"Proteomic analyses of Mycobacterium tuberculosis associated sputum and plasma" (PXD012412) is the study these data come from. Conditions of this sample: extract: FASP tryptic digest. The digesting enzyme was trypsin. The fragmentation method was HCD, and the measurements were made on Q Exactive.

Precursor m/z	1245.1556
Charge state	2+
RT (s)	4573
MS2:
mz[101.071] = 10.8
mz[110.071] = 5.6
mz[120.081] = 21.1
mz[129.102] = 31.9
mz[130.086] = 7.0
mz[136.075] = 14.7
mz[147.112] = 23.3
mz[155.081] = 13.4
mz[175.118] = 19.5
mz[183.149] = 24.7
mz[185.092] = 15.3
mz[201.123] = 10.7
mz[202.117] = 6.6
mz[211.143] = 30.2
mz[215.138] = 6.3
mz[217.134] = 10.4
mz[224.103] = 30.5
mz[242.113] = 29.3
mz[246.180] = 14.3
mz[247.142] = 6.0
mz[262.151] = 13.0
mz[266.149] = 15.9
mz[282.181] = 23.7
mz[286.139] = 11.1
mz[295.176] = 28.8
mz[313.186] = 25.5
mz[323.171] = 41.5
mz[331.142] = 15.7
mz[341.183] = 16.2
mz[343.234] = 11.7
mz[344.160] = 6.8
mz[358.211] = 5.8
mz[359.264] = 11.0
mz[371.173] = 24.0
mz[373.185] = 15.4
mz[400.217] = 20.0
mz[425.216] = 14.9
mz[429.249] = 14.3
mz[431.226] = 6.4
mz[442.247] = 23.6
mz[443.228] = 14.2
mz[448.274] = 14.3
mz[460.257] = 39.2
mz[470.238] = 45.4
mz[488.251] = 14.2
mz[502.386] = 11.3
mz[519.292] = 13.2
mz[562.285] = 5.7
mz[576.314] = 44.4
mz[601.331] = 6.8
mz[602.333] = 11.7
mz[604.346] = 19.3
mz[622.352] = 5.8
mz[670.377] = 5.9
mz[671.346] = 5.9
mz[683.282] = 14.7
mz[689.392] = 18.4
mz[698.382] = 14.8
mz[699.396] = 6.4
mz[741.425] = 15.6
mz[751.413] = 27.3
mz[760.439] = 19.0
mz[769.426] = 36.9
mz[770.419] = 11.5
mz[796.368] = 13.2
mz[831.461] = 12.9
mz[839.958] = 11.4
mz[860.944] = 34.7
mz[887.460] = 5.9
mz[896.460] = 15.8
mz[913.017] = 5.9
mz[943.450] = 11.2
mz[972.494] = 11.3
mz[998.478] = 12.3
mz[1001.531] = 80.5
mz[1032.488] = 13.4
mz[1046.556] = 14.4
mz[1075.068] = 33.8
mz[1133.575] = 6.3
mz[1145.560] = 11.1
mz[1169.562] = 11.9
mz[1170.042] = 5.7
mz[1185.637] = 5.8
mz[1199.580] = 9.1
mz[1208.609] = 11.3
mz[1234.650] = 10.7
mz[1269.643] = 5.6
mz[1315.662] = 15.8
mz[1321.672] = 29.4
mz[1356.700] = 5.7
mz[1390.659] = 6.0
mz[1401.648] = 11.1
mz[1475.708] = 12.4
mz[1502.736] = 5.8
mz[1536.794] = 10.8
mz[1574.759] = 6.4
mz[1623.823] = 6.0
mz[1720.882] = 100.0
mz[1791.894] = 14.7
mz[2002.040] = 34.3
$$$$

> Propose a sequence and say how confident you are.
GPSVFPLAPSSKSTSGGTAALGC(cam)LVK
Assignment confidence: 0.99
Next best: none found

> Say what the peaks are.
1720.882	y18
1001.531	y21++
470.238	b5-H2O
576.314	y5
323.171	b4-H2O
460.257	a5
769.426	b8
860.944	y18++
2002.040	y21
1075.068	y22++
129.102	y1-H2O
224.103	b3-H2O
211.143	int(PL)
1321.672	y14
242.113	b3
751.413	b8-H2O
313.186	a4
183.149	int(PL-CO)
282.181	int(PLA)
147.112	y1
120.081	imm(F)
400.217	int(PSSK)
760.439	y7
689.392	y6
341.183	b4
896.460	y19++
331.142	int(LGC(cam))
741.425	a8
373.185	int(C(cam)LV)
185.092	int(PS)
698.382	b7
1791.894	y19
1046.556	y11
246.180	y2
429.249	int(FPLA)
488.251	b5
155.081	b2
519.292	y4
831.461	y8
359.264	y3
1536.794	y16
1234.650	y13
130.086	y1-NH3
431.226	int(PSVF)
1623.823	y17
247.142	int(VF)
887.460	y19-H2O++
358.211	int(FPL)
1356.700	b14